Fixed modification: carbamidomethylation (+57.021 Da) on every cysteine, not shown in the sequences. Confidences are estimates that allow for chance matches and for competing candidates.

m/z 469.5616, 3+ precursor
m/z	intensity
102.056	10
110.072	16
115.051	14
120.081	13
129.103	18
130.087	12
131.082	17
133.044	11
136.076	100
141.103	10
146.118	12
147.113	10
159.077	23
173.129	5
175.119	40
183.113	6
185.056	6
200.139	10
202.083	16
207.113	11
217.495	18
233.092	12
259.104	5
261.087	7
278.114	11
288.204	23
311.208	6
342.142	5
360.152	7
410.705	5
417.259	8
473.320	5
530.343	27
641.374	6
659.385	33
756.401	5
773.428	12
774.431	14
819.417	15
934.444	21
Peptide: TGSNIDCEK(+114.04)LR
Posterior probability: 0.99
Alternative assignments: none found
Theoretical neutral mass: 1405.6620 Da
Mass error: +0.7 ppm
Share of listed intensity explained: 40%
Bond coverage: 8 of 10
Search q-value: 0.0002
Source protein: Caspase-9 (CASP9, P55211)
Residues: 181-191
Organism: Homo sapiens
Observed mass: 1405.663 Da
Residues the ladder does not order: T1-G2, S3-N4
Annotated peaks: 175.119 = y1, 659.385 = y4, 530.343 = y3, 159.077 = b2, 288.204 = y2, 934.444 = y6, 131.082 = a2, 819.417 = y5, 133.044 = immonium C(cam), 102.056 = immonium E, 360.152 = b4, 641.374 = y4-H2O, 342.142 = b4-H2O, 259.104 = GSN internal

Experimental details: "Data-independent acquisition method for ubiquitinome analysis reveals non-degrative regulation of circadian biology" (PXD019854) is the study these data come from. Taxonomy: Homo sapiens. The sample: strain: U2OS; material: cells; treatment: MG132 (proteasome inhibitor); dose: 10 µM; time: 4 h; medium: DMEM with 10% fetal bovine serum; extract: diGly (K-ε-GG) antibody enrichment; fraction: pool P1. Digested with trypsin. Instrument used: Q Exactive. Fragmentation used: HCD.